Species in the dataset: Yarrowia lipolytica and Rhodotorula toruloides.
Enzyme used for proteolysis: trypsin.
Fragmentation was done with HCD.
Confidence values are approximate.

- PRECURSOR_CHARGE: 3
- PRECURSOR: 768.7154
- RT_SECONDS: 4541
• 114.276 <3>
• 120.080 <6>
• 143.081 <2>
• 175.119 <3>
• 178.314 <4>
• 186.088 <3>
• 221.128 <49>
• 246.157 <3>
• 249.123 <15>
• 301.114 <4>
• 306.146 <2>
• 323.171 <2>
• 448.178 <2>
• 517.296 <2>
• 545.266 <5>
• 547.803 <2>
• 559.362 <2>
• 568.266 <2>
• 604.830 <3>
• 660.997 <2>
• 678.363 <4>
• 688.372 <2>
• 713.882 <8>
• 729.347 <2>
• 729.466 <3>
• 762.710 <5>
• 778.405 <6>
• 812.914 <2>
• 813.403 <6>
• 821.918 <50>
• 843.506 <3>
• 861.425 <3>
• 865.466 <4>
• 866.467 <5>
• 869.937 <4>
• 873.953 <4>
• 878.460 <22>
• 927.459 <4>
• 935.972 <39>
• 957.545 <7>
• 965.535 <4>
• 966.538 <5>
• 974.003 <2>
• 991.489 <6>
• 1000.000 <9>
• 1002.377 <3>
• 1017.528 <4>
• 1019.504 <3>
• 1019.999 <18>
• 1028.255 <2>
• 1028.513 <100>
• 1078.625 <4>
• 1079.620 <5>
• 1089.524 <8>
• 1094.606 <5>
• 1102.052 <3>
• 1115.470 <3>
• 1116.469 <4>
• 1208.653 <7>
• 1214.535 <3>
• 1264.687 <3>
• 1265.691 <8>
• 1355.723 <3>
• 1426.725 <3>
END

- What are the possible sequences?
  {"TFGQDISEAFNHNNGLTLVAR": 0.99}

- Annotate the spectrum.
  175.119	y1 +R
246.157	y2 +A
559.362	y5 +TLV
729.466	y7 +GL
843.506	y8 +N
957.545	y9 +N
1094.606	y10 +H
547.803	y10++
1208.653	y11 +N
604.830	y11++
1355.723	y12 +F
678.363	y12++
713.882	y13++ +A
778.405	y14++ +E
821.918	y15++ +S
878.460	y16++ +I
935.972	y17++ +D
1000.000	y18++ +Q
1028.513	y19++ +G
1102.052	y20++ +F
249.123	b2 +TF
306.146	b3 +G
812.914	y15-H2O++
813.403	y15-NH3++
869.937	y16-NH3++
927.459	y17-NH3++
991.489	y18-NH3++
1019.504	y19-H2O++
1019.999	y19-NH3++
221.128	a2
762.710	precursor-H2O+++
186.088	int GQ
301.114	int GQD
120.080	imm. F

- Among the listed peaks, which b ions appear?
  b2 and b3.